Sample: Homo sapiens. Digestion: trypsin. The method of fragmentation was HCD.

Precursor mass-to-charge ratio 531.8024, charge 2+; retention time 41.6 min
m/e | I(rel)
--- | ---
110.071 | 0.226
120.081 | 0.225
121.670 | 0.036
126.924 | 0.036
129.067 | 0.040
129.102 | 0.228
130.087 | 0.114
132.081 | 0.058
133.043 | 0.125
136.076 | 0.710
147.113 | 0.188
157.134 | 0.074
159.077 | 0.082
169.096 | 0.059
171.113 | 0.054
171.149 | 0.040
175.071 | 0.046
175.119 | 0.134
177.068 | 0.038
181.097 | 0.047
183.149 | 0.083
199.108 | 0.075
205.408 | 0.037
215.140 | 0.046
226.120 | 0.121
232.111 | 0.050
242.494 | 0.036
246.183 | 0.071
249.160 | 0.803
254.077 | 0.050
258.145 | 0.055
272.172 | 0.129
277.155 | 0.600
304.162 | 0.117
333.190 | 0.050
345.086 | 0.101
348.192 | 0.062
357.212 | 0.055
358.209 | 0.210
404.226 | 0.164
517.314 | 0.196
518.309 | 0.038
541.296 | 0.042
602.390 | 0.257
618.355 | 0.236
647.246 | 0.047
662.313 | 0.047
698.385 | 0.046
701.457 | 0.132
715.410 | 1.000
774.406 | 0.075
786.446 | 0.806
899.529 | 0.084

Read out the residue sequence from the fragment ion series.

Precursor: m/z 531.8024; charge: 2+; neutral mass: 1061.590 Da.

Beginning at water plus a proton (19.018), read the y ions from the C-terminus:
y1 175.119: +156.101 = R
y3 333.190: +158.071 = a gap that could be A + S, or G + T
y4 404.226: +71.036 = A
y5 517.314: +113.088 = L/I
y6 618.355: +101.041 = T
y7 715.410: +97.055 = P
y8 786.446: +71.036 = A
y9 899.529: +113.083 = L/I
The last y ion falls 163.07 short of MH+, which corresponds to Y

b ladder (N-terminus first), start = proton (1.007):
b2 277.155: +276.148 = a gap that could be L/I + Y
b3 348.192: +71.037 = A

These steps get as far as YLAPTLA<158.071>R, leaving the gaps open. Any L could be I.

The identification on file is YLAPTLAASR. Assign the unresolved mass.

The gap of 158.071 is AS, calculated 158.069.
The peptide's calculated mass is 1061.587 Da.

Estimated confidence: 0.99
Annotated peaks: 136.076 = Y immonium, 159.077 = int. AS, 169.096 = int. AP, 171.113 = int. PT-CO, 175.119 = y1+, 181.097 = int. PT-H2O, 199.108 = int. PT, 215.140 = int. TL, 249.160 = a2+, 277.155 = b2+, 333.190 = y3+, 348.192 = b3+, 357.212 = int. TLAA, 358.209 = y7++, 404.226 = y4+, 517.314 = y5+, 541.296 = int. PTLAAS, 618.355 = y6+, 698.385 = y7-NH3+, 715.410 = y7+, 786.446 = y8+, 899.529 = y9+